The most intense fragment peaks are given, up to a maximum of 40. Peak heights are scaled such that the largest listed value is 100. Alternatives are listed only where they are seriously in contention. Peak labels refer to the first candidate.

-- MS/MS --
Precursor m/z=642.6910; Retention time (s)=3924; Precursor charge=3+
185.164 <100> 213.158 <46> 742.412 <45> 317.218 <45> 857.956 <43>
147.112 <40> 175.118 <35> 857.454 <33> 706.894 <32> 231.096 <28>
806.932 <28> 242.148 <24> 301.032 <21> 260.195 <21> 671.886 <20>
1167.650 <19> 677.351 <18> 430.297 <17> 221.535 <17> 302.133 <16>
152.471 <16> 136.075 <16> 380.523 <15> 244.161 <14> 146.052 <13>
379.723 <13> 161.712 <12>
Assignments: 147.112 -> y1, 260.195 -> y2, 317.218 -> y3, 430.297 -> y4, 706.894 -> y13++, 742.412 -> y14++, 806.932 -> y15++, 857.454 -> y16++, 213.158 -> b2, 185.164 -> a2, 231.096 -> TE internal, 302.133 -> TEA internal, 857.956 -> y16++ M+1
Match: VLTEAAINGREDNLLGLK
Assignment confidence: 0.90
Close rivals: -
Modified residues: none
Chemical formula: C83H144N24O28
Calculated monoisotopic mass: 1925.0582 Da
Cleavages seen: 8 of 17
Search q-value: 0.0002
Order not shown by the fragments: V1-L2, A6-L14

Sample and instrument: The biological material was derived from Nitrospira moscoviensis. Conditions of this sample: run type: fraction series; strain: M-1; genome: NZ_CP011801.1; material: cells; medium: NOB mineral salts medium with nitrite; setting: membrane bioreactor, steady state; extract: soluble protein fraction, high pH reversed-phase fractionated; fraction: high pH fraction 5. The proteins had been digested by trypsin. The data come from Q Exactive.